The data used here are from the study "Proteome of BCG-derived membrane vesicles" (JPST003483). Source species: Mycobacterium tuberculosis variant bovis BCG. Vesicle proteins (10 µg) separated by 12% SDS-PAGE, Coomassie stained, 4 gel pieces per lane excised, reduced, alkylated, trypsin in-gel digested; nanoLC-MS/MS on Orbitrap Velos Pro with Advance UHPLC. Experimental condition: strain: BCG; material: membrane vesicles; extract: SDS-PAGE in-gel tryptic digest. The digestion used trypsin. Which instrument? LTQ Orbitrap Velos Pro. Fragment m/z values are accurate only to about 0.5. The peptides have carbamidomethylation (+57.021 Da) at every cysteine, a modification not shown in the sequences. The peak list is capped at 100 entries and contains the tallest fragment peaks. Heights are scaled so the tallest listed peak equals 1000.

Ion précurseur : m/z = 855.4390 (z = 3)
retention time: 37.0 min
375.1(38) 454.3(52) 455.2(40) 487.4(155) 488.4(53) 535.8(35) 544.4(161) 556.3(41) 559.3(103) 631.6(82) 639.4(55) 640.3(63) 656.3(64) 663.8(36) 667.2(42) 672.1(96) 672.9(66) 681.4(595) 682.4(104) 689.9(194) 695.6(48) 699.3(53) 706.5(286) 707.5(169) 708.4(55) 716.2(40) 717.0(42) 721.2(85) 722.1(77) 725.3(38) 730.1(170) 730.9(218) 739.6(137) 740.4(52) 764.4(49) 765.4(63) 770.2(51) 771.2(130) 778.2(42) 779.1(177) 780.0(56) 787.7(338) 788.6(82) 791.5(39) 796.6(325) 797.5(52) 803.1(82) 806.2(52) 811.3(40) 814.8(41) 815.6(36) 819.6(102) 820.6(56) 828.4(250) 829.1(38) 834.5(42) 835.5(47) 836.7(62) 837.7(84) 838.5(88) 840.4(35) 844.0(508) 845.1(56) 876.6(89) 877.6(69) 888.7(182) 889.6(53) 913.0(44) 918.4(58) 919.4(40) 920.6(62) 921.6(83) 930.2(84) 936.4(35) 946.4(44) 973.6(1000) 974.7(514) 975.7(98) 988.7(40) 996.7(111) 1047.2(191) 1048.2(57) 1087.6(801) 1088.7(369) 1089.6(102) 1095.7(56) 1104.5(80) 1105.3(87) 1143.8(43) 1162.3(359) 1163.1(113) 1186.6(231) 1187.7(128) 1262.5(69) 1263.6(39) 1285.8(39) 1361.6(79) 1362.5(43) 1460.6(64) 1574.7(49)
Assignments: 375.1 -> y3; 559.3 -> y5; 706.5 -> y6; 819.6 -> y7; 876.6 -> y8; 973.6 -> y9; 487.4 -> y9++; 1087.6 -> y10; 544.4 -> y10++; 1186.6 -> y11; 1285.8 -> y12; 888.7 -> y16++; 996.7 -> y18++; 1047.2 -> y19++; 1104.5 -> y20++; 1162.3 -> y21++; 936.4 -> b8; 640.3 -> b11++; 689.9 -> b12++; 739.6 -> b13++; 796.6 -> b14++; 930.2 -> b17++; 454.3 -> b4-H2O; 556.3 -> b5-NH3; 656.3 -> b6-H2O; 771.2 -> b7-H2O; 918.4 -> b8-H2O; 707.5 -> y6 13C; 820.6 -> y7 13C; 919.4 -> b8-H2O 13C; 974.7 -> y9 13C; 1088.7 -> y10 13C; 1187.7 -> y11 13C
Shortlist:
1. QLDDTTDM[Oxidation]KTNVVNPGIFALISR (0.99)
Modifications: oxidation on M8; Elemental formula: C110H182N30O38S; Theoretical neutral mass: 2563.2952 Da; Error: -0.0 ppm; Matched intensity: 52%